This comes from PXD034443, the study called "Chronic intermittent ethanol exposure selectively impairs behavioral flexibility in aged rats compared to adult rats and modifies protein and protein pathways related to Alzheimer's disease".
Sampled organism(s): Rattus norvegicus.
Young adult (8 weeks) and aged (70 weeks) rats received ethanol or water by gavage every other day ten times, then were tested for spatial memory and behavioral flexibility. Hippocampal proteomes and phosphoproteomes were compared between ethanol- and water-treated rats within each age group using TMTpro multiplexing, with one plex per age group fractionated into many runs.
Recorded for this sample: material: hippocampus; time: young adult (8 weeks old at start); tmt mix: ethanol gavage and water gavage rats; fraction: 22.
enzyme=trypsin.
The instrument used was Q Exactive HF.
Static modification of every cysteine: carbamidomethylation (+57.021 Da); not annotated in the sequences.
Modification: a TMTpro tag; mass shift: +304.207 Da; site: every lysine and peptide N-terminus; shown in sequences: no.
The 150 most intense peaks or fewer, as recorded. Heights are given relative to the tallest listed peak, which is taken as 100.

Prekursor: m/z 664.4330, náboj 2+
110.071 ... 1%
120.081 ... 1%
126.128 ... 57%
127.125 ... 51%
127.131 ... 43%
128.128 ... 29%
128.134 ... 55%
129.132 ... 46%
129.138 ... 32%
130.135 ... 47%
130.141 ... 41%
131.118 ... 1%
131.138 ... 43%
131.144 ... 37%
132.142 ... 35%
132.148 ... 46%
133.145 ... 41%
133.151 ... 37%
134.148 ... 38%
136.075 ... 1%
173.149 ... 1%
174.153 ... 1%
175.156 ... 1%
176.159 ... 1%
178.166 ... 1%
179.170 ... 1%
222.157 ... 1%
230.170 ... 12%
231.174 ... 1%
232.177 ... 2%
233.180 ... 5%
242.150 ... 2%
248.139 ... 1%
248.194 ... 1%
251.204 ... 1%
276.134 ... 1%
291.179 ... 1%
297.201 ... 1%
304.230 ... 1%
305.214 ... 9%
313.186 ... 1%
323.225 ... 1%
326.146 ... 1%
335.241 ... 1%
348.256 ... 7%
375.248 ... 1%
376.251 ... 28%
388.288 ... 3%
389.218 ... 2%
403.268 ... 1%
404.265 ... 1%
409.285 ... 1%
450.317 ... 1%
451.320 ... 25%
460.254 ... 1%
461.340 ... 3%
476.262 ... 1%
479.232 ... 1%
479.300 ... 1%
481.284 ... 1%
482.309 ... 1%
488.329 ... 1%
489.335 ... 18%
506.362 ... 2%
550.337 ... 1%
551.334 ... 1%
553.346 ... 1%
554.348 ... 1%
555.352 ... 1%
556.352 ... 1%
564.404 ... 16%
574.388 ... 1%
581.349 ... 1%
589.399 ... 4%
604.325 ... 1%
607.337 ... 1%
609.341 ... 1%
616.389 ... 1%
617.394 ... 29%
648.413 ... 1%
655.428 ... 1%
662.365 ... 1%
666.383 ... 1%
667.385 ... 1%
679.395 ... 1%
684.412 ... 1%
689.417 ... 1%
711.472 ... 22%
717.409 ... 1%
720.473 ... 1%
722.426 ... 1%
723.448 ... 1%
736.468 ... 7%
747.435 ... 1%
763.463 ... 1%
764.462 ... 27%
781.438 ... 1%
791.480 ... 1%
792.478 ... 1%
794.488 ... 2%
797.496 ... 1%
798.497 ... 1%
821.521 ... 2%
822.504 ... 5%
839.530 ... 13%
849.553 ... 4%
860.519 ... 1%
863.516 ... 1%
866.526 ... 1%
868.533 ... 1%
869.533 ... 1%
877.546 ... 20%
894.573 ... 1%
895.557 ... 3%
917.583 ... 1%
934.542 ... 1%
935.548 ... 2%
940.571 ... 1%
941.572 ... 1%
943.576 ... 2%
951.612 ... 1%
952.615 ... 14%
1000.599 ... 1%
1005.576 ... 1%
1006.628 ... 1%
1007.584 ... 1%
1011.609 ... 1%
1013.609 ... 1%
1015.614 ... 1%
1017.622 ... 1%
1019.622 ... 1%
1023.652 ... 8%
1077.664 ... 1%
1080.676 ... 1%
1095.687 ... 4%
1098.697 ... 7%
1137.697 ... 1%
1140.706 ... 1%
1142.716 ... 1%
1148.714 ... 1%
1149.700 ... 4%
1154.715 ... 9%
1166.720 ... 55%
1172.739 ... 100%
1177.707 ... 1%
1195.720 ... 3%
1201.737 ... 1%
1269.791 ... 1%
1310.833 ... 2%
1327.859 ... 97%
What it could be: {"AIGAFLK": 0.95}
Mods: only the fixed ones; Chemical formula: C51[13C]14H108N10[15N]4O14; Theoretical neutral mass: 1326.8521 Da; Error: -0.5 ppm; Share of listed intensity explained: 78%; Bond coverage: 5 of 6; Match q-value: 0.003; Termini: one end was not made by the enzyme; Order taken from the database: G3-A4
Fragment ions:
451.320  y_1
564.404  y_2
711.472  y_3
839.530  y_5
952.615  y_6
376.251  b_1
489.335  b_2
617.394  b_4
764.462  b_5
877.546  b_6
822.504  y_5-NH3
348.256  a_1
461.340  a_2
589.399  a_4
736.468  a_5
849.553  a_6
655.428  p-H2O++
1327.859  p
242.150  internal IGA
276.134  internal GAF
389.218  internal IGAF
120.081  F immonium
305.214  tag ion
126.128  reporter ion
127.125  reporter ion
127.131  reporter ion
128.128  reporter ion
128.134  reporter ion
129.132  reporter ion
129.138  reporter ion
130.135  reporter ion
130.141  reporter ion
131.138  reporter ion
131.144  reporter ion
132.142  reporter ion
132.148  reporter ion
133.145  reporter ion
133.151  reporter ion
134.148  reporter ion